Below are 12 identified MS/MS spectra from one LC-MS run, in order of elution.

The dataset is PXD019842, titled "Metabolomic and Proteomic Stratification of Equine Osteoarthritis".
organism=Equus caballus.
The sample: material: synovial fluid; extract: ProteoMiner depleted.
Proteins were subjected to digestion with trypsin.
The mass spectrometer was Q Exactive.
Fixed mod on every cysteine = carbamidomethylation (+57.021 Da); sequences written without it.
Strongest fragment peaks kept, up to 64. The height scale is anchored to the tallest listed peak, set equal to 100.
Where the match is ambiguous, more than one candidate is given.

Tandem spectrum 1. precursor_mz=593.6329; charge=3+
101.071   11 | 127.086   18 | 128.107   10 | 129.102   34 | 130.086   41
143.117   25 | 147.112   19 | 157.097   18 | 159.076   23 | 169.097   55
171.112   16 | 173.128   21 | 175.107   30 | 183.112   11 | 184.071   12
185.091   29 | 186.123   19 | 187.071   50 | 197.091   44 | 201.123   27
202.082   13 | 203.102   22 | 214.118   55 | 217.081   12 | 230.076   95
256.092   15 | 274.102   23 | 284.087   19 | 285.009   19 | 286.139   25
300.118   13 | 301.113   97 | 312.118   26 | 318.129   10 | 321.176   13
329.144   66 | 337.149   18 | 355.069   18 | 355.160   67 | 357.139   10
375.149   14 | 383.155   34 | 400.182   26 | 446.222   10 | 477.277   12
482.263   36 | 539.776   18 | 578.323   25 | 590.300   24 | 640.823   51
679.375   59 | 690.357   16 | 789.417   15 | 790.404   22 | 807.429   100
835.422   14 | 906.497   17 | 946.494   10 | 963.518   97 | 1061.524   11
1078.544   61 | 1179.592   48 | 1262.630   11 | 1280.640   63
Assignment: VNDAVTTDGVQTTRSSK
Estimated confidence: almost certain
Modified residues: none
Chemical formula: C71H123N23O30
Monoisotopic mass: 1777.8806 Da
Precursor error: -2.1 ppm
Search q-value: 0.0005
Neutral mass: 1777.877 Da
Labelled peaks: 147.112 y(1)+, 321.176 y(3)+, 477.277 y(4)+, 578.323 y(5)+, 679.375 y(6)+, 807.429 y(7)+, 906.497 y(8)+, 963.518 y(9)+, 482.263 y(9)++, 1078.544 y(10)+, 539.776 y(10)++, 1179.592 y(11)+, 590.300 y(11)++, 1280.640 y(12)+, 640.823 y(12)++, 690.357 y(13)++, 214.118 b(2)+, 329.144 b(3)+, 400.182 b(4)+, 129.102 y(1)-H2O+, 130.086 y(1)-NH3+, 789.417 y(7)-H2O+, 790.404 y(7)-NH3+, 946.494 y(9)-NH3+, 1061.524 y(10)-NH3+, 1262.630 y(12)-H2O+, 197.091 b(2)-NH3+, 312.118 b(3)-NH3+, 383.155 b(4)-NH3+, 186.123 a(2)+, 143.117 internal AV-CO, 157.097 internal GV, 159.076 internal DA-CO, 171.112 internal AV, 173.128 internal VT-CO, 175.107 internal TT-CO, 183.112 internal VT-H2O, 185.091 internal TT-H2O, 187.071 internal DA, 201.123 internal VT, 202.082 internal ND-CO, 203.102 internal TT, 217.081 internal TD, 230.076 internal ND, 256.092 internal TDG-H2O, 274.102 internal TDG, 286.139 internal DAV, 300.118 internal TTD-H2O, 301.113 internal NDA, 318.129 internal TTD, 375.149 internal TTDG, 101.071 imm(Q)

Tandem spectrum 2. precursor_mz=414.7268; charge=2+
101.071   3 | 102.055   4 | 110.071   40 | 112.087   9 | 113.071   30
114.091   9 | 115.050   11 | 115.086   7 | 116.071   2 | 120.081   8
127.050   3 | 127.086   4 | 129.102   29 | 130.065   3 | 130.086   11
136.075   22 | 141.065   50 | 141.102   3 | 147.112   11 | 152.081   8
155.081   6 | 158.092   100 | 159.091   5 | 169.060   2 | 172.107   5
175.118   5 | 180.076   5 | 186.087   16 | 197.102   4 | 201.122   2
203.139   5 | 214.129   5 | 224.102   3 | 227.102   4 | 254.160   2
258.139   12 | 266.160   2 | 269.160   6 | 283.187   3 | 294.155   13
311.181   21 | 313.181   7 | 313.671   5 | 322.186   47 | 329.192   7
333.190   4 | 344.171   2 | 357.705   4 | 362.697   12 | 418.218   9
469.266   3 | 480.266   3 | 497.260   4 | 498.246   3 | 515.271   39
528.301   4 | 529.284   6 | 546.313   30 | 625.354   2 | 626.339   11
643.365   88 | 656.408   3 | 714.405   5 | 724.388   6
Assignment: NAPGRWK
Estimated confidence: almost certain
Modified residues: none
Chemical formula: C37H57N13O9
Monoisotopic mass: 827.4402 Da
Precursor error: -1.4 ppm
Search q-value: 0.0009
Neutral mass: 827.439 Da
Labelled peaks: 147.112 y(1)+, 333.190 y(2)+, 546.313 y(4)+, 643.365 y(5)+, 322.186 y(5)++, 714.405 y(6)+, 357.705 y(6)++, 186.087 b(2)+, 129.102 y(1)-H2O+, 130.086 y(1)-NH3+, 528.301 y(4)-H2O+, 529.284 y(4)-NH3+, 626.339 y(5)-NH3+, 313.671 y(5)-NH3++, 169.060 b(2)-NH3+, 158.092 a(2)+, 127.086 internal PG-CO, 155.081 internal PG, 214.129 internal GR, 311.181 internal PGR, 497.260 internal PGRW, 112.087 imm(R-NH3), 159.091 imm(W)

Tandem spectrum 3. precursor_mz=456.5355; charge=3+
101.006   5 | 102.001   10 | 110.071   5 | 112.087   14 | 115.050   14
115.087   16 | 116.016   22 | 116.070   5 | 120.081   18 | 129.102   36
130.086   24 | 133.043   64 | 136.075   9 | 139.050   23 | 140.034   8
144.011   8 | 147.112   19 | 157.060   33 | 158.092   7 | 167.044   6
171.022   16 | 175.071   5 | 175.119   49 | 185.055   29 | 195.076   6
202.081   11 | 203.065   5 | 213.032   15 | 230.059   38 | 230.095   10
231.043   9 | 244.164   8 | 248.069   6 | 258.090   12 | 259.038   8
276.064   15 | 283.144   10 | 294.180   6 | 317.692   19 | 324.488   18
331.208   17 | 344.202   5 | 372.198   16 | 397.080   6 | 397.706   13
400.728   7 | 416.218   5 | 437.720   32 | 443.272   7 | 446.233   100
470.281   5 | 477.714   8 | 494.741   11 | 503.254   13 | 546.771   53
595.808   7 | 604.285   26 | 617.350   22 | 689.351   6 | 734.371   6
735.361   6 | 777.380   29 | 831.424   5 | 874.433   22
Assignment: CDSNPCFRGVR
Estimated confidence: almost certain
Modified residues: only the fixed ones
Chemical formula: C54H86N20O18S2
Monoisotopic mass: 1366.5870 Da
Precursor error: -1.7 ppm
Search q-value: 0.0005
Neutral mass: 1366.585 Da
Labelled peaks: 175.119 y(1)+, 331.208 y(3)+, 317.692 y(5)++, 397.706 y(6)++, 446.233 y(7)++, 503.254 y(8)++, 546.771 y(9)++, 604.285 y(10)++, 276.064 b(2)+, 158.092 y(1)-NH3+, 470.281 y(4)-NH3+, 617.350 y(5)-NH3+, 777.380 y(6)-NH3+, 874.433 y(7)-NH3+, 437.720 y(7)-NH3++, 494.741 y(8)-NH3++, 133.043 a(1)+, 248.069 a(2)+, 175.071 internal DS-CO, 185.055 internal DS-H2O, 202.081 internal SN, 203.065 internal DS, 230.095 internal PC-CO, 258.090 internal PC, 112.087 imm(R-NH3), 120.081 imm(F)

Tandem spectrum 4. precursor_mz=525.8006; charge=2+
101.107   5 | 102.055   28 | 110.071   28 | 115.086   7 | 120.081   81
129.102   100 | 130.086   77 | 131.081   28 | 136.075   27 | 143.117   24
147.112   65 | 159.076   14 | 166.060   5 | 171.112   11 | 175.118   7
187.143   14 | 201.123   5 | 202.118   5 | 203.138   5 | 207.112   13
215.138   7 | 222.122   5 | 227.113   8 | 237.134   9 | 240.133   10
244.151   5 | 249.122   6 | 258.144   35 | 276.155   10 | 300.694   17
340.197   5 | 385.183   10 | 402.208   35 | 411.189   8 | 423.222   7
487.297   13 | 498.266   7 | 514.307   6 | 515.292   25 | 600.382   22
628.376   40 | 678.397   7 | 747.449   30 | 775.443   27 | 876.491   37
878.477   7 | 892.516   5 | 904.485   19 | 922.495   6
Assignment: SASRIIFEK
Estimated confidence: almost certain
Modified residues: none
Chemical formula: C47H79N13O14
Monoisotopic mass: 1049.5869 Da
Precursor error: -0.3 ppm
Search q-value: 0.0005
Neutral mass: 1049.587 Da
Labelled peaks: 147.112 y(1)+, 276.155 y(2)+, 423.222 y(3)+, 892.516 y(7)+, 159.076 b(2)+, 402.208 b(4)+, 515.292 b(5)+, 628.376 b(6)+, 775.443 b(7)+, 904.485 b(8)+, 129.102 y(1)-H2O+, 130.086 y(1)-NH3+, 258.144 y(2)-H2O+, 385.183 b(4)-NH3+, 498.266 b(5)-NH3+, 131.081 a(2)+, 487.297 a(5)+, 600.382 a(6)+, 747.449 a(7)+, 876.491 a(8)+, 101.107 imm(K), 102.055 imm(E), 120.081 imm(F)

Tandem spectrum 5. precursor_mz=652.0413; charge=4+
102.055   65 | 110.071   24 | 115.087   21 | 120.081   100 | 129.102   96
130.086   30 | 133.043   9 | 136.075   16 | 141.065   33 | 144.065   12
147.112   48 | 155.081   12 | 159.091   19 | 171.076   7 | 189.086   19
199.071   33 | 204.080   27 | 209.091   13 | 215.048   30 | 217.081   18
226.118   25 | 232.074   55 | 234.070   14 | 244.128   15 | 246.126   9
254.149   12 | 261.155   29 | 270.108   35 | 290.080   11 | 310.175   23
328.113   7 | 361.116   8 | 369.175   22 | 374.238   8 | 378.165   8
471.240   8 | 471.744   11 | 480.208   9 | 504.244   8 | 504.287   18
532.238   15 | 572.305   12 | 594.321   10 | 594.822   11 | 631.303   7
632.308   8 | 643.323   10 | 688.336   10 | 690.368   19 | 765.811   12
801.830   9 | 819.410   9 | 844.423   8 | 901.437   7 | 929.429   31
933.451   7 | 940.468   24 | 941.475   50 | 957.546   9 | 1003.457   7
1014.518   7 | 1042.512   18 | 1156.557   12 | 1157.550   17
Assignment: FGDSGHGAEDSRADQAANEWGRSGK
Estimated confidence: highly likely
Modified residues: none
Chemical formula: C106H157N37O41
Monoisotopic mass: 2604.1338 Da
Precursor error: +0.9 ppm
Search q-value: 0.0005
Neutral mass: 2604.136 Da
Labelled peaks: 147.112 y(1)+, 504.287 y(5)+, 690.368 y(6)+, 819.410 y(7)+, 933.451 y(8)+, 765.811 b(15)++, 129.102 y(1)-H2O+, 130.086 y(1)-NH3+, 102.055 imm(E), 110.071 imm(H), 120.081 imm(F), 159.091 imm(W)
Apparently also in the isolation window: DTEGLRQELNK, charge 2, m/z 651.84; its peaks: 217.081 b(2)+, 261.155 y(2)+, 374.238 y(3)+, 929.429 b(8)+, 957.546 y(8)+, 1042.512 b(9)+, 1156.557 b(10)+

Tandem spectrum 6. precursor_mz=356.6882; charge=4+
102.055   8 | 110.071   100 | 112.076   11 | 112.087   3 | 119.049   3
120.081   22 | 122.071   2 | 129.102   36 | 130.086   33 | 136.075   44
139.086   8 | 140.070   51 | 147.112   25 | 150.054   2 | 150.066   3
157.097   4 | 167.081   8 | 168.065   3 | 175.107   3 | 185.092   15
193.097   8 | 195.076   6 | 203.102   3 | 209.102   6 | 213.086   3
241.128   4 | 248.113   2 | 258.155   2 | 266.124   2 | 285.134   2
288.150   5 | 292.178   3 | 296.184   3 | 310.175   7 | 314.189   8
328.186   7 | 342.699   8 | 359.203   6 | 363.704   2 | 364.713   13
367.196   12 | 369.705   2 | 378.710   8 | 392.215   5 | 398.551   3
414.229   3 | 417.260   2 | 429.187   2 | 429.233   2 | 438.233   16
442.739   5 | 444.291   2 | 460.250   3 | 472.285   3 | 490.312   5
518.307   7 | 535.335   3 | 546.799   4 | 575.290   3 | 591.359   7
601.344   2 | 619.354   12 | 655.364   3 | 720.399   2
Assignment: ETTTRLFHAGYK
Estimated confidence: almost certain
Modified residues: none
Chemical formula: C64H98N18O19
Monoisotopic mass: 1422.7256 Da
Precursor error: -1.3 ppm
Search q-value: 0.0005
Neutral mass: 1422.724 Da
Labelled peaks: 147.112 y(1)+, 310.175 y(2)+, 367.196 y(3)+, 438.233 y(4)+, 575.290 y(5)+, 288.150 y(5)++, 546.799 y(9)++, 398.551 y(10)+++, 129.102 y(1)-H2O+, 130.086 y(1)-NH3+, 213.086 b(2)-H2O+, 102.055 a(1)+, 203.102 a(2)+, 209.102 internal HA, 258.155 internal TR, 266.124 internal HAG, 285.134 internal FH, 359.203 internal TTR, 417.260 internal RLF, 429.187 internal HAGY, 460.250 internal TTTR, 472.285 internal TTRL, 518.307 internal TRLF, 110.071 imm(H), 112.087 imm(R-NH3), 120.081 imm(F), 136.075 imm(Y)

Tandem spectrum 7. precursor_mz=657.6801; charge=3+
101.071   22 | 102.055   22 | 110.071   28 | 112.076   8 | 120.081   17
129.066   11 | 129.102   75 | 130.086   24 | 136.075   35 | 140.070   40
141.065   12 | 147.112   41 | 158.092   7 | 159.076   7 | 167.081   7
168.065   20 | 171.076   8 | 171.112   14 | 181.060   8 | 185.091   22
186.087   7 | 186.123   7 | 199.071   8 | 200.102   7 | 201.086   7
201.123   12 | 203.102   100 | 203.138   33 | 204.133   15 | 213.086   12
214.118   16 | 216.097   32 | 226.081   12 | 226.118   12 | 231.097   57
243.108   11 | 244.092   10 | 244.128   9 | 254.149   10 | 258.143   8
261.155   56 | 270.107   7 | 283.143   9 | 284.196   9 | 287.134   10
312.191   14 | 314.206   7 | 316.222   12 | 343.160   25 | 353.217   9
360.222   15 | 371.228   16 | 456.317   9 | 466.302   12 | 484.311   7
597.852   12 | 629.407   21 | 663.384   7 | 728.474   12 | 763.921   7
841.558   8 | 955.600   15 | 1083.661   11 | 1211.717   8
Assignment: TETNAENQQNLVRIVGGK
Estimated confidence: almost certain
Modified residues: none
Chemical formula: C81H139N27O30
Monoisotopic mass: 1970.0181 Da
Precursor error: +0.2 ppm
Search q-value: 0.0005
Neutral mass: 1970.018 Da
Labelled peaks: 147.112 y(1)+, 204.133 y(2)+, 261.155 y(3)+, 360.222 y(4)+, 629.407 y(6)+, 728.474 y(7)+, 841.558 y(8)+, 955.600 y(9)+, 1083.661 y(10)+, 1211.717 y(11)+, 663.384 y(12)++, 231.097 b(2)+, 129.102 y(1)-H2O+, 130.086 y(1)-NH3+, 186.123 y(2)-H2O+, 244.128 y(3)-NH3+, 597.852 y(11)-NH3++, 213.086 b(2)-H2O+, 203.102 a(2)+, 214.118 internal VGG, 287.134 internal TNA, 101.071 imm(Q), 102.055 imm(E)

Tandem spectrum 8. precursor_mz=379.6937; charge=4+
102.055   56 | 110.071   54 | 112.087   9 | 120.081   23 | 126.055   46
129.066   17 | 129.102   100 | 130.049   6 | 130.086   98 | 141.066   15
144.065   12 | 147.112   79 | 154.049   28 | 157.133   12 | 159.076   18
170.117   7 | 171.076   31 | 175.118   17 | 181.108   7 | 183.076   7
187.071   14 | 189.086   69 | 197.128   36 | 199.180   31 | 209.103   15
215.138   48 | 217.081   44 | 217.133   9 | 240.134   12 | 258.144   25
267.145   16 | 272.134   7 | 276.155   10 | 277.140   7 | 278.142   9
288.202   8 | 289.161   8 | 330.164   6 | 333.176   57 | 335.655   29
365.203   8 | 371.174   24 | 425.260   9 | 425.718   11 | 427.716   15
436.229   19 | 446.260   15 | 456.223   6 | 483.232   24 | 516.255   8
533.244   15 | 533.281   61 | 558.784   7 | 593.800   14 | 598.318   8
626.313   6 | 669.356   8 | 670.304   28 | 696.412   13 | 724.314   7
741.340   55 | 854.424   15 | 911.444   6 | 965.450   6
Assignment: SEIAHRFNDLGEK
Estimated confidence: almost certain
Modified residues: none
Chemical formula: C65H102N20O22
Monoisotopic mass: 1514.7478 Da
Precursor error: -1.4 ppm
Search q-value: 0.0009
Neutral mass: 1514.746 Da
Labelled peaks: 147.112 y(1)+, 276.155 y(2)+, 333.176 y(3)+, 446.260 y(4)+, 593.800 y(10)++, 217.081 b(2)+, 330.164 b(3)+, 129.102 y(1)-H2O+, 130.086 y(1)-NH3+, 258.144 y(2)-H2O+, 189.086 a(2)+, 365.203 internal AHR, 533.244 internal RFND, 102.055 imm(E), 110.071 imm(H), 112.087 imm(R-NH3), 120.081 imm(F)

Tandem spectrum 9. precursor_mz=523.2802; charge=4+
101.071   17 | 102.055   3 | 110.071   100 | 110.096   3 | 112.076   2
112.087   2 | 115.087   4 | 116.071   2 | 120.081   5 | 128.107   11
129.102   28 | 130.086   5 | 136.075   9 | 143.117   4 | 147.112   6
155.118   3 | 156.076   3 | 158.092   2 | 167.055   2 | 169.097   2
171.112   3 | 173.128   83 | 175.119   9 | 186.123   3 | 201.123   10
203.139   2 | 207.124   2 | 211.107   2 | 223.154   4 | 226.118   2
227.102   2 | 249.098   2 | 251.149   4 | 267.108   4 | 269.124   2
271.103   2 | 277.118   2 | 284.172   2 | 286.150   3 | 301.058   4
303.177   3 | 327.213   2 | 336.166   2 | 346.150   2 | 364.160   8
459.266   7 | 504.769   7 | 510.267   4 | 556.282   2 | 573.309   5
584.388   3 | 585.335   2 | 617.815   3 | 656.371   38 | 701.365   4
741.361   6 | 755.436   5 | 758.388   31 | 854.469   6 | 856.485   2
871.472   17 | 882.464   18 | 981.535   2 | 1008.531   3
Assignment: TVAVRTLDPEHLGQNGVQR
Estimated confidence: almost certain
Modified residues: none
Chemical formula: C88H148N30O29
Monoisotopic mass: 2089.1028 Da
Precursor error: -5.3 ppm
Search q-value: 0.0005
Neutral mass: 2089.092 Da
Labelled peaks: 175.119 y(1)+, 303.177 y(2)+, 459.266 y(4)+, 573.309 y(5)+, 701.365 y(6)+, 758.388 y(7)+, 871.472 y(8)+, 1008.531 y(9)+, 504.769 y(9)++, 617.815 y(11)++, 201.123 b(2)+, 856.485 b(8)+, 158.092 y(1)-NH3+, 286.150 y(2)-NH3+, 556.282 y(5)-NH3+, 741.361 y(7)-NH3+, 173.128 a(2)+, 143.117 internal VA-CO, 171.112 internal VA, 223.154 internal HL-CO, 227.102 internal PE, 249.098 internal EH-H2O, 251.149 internal HL, 267.108 internal EH, 327.213 internal AVR, 346.150 internal PEH-H2O, 364.160 internal PEH, 101.071 imm(Q), 102.055 imm(E), 110.071 imm(H), 112.087 imm(R-NH3)

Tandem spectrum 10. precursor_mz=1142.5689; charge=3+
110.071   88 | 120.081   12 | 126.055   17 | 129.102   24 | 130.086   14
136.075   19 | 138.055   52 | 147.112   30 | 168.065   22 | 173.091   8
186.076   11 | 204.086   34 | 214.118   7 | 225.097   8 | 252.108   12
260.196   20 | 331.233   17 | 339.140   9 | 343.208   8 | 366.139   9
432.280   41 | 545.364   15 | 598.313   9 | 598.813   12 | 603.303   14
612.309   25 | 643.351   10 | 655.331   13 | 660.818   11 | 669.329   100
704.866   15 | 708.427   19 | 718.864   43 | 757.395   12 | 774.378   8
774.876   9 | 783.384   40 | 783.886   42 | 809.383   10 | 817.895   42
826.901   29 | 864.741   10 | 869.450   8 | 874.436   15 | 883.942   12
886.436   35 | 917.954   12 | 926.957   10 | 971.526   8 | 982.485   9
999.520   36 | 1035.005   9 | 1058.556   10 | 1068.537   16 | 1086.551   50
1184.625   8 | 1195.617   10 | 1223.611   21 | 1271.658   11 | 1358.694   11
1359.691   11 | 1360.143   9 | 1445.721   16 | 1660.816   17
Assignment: SVRNSVNELSHNVESISQSSSSNFQYITALK
Estimated confidence: almost certain
Modified residues: none
Chemical formula: C145H233N43O53
Monoisotopic mass: 3424.6859 Da
Precursor error: -0.3 ppm
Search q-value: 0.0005
Neutral mass: 3424.685 Da
Labelled peaks: 147.112 y(1)+, 260.196 y(2)+, 331.233 y(3)+, 432.280 y(4)+, 545.364 y(5)+, 708.427 y(6)+, 1184.625 y(10)+, 1271.658 y(11)+, 1358.694 y(12)+, 1445.721 y(13)+, 1660.816 y(15)+, 343.208 b(3)+, 643.351 b(6)+, 757.395 b(7)+, 886.436 b(8)+, 999.520 b(9)+, 1086.551 b(10)+, 1223.611 b(11)+, 612.309 b(11)++, 669.329 b(12)++, 718.864 b(13)++, 783.384 b(14)++, 826.901 b(15)++, 926.957 b(17)++, 129.102 y(1)-H2O+, 130.086 y(1)-NH3+, 982.485 b(9)-NH3+, 1068.537 b(10)-H2O+, 603.303 b(11)-H2O++, 660.818 b(12)-NH3++, 774.378 b(14)-H2O++, 774.876 b(14)-NH3++, 817.895 b(15)-H2O++, 874.436 b(16)-H2O++, 917.954 b(17)-H2O++, 971.526 a(9)+, 1058.556 a(10)+, 1195.617 a(11)+, 173.091 internal TA, 214.118 internal VN, 225.097 internal SH, 252.108 internal HN, 339.140 internal SHN, 110.071 imm(H), 120.081 imm(F), 136.075 imm(Y), 783.886 b(14)++ M+1, 1359.691 y(12)+ M+1

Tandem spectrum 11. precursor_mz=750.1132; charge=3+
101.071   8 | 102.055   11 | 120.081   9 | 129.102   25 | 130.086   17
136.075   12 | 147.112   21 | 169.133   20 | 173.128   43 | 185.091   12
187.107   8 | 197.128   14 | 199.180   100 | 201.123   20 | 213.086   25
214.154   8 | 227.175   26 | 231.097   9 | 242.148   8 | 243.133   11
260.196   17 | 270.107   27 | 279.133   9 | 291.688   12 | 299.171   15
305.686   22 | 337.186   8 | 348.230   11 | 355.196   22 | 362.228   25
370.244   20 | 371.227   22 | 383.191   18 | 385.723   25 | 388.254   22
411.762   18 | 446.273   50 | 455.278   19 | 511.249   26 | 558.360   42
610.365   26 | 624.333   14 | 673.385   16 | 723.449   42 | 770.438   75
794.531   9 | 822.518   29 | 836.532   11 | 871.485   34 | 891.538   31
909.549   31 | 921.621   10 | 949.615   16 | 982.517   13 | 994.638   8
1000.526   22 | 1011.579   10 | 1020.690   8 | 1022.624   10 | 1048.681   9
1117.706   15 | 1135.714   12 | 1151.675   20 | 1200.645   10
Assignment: LLPVGRTVIVSIETPDGIQIK
Estimated confidence: almost certain
Modified residues: none
Chemical formula: C102H178N26O30
Monoisotopic mass: 2247.3202 Da
Precursor error: -1.1 ppm
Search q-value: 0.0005
Neutral mass: 2247.318 Da
Labelled peaks: 147.112 y(1)+, 260.196 y(2)+, 388.254 y(3)+, 558.360 y(5)+, 673.385 y(6)+, 770.438 y(7)+, 385.723 y(7)++, 871.485 y(8)+, 1000.526 y(9)+, 1200.645 y(11)+, 1011.579 y(19)++, 227.175 b(2)+, 836.532 b(8)+, 949.615 b(9)+, 1048.681 b(10)+, 1135.714 b(11)+, 129.102 y(1)-H2O+, 130.086 y(1)-NH3+, 370.244 y(3)-H2O+, 371.227 y(3)-NH3+, 982.517 y(9)-H2O+, 1117.706 b(11)-H2O+, 199.180 a(2)+, 921.621 a(9)+, 1020.690 a(10)+, 169.133 internal PV-CO, 173.128 internal TV-CO, 185.091 internal PD-CO, 187.107 internal VS, 197.128 internal PV, 201.123 internal TV, 213.086 internal PD, 214.154 internal IQ-CO, 231.097 internal ET, 242.148 internal IQ, 243.133 internal IE, 270.107 internal PDG, 299.171 internal GIQ, 383.191 internal PDGI, 511.249 internal PDGIQ, 610.365 internal PVGRTV, 624.333 internal PDGIQI, 101.071 imm(Q), 102.055 imm(E)

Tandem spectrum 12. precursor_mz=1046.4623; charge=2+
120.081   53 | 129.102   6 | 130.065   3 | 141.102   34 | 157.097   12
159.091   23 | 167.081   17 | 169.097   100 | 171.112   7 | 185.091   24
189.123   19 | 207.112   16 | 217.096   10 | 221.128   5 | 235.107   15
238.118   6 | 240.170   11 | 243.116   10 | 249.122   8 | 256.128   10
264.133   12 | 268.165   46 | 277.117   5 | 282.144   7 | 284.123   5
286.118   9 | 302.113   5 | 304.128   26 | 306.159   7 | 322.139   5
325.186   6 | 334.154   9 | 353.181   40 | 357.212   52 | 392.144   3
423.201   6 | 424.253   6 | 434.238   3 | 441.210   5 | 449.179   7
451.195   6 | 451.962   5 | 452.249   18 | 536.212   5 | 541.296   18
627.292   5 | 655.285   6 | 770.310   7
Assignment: FSSFWDSTFEDTTPSPAVA
Estimated confidence: highly likely
Modified residues: none
Chemical formula: C96H130N20O33
Monoisotopic mass: 2090.9109 Da
Precursor error: -0.4 ppm
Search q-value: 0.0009
Neutral mass: 2090.910 Da
Labelled peaks: 189.123 y(2)+, 357.212 y(4)+, 541.296 y(6)+, 235.107 b(2)+, 322.139 b(3)+, 655.285 b(5)+, 770.310 b(6)+, 171.112 y(2)-H2O+, 217.096 b(2)-H2O+, 304.128 b(3)-H2O+, 451.195 b(4)-H2O+, 207.112 a(2)+, 627.292 a(5)+, 238.118 internal SPA-H2O, 256.128 internal SPA, 264.133 internal PSP-H2O, 268.165 internal PAV, 282.144 internal PSP, 353.181 internal PSPA, 392.144 internal FED, 449.179 internal FWD, 452.249 internal PSPAV, 536.212 internal SFWD, 120.081 imm(F), 159.091 imm(W)